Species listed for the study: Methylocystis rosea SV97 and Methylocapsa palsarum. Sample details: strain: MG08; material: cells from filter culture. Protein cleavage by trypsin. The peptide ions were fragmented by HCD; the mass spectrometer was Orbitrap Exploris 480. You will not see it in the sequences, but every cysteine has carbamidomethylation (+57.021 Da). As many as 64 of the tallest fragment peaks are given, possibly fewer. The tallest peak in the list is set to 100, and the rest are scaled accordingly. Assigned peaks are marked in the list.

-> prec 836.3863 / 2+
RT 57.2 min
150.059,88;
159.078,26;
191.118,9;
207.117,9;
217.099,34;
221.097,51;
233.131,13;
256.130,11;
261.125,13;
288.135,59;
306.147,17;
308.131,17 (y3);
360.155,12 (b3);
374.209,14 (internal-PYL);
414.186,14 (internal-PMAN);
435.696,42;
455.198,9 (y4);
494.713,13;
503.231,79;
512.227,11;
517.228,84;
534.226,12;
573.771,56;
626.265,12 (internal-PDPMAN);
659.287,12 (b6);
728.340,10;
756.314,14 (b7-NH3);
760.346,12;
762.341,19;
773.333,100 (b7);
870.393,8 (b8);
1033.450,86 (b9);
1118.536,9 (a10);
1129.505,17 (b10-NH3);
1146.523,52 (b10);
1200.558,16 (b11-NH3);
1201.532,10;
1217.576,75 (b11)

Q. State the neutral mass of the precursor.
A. A neutral mass of 1670.758 Da follows from (m/z − 1.00728) × 2.

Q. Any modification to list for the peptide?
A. Yes. Modification list: oxidation on M15.

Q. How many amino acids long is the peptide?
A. 15 residues long.

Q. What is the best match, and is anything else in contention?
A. FPDPMANPYLAFAAM[Oxidation]
Probability correct: 85%
Alternatives: PFDPMANPYLAFAAM[Oxidation] (prob. 5%)
The order of two neighbouring residues is in doubt.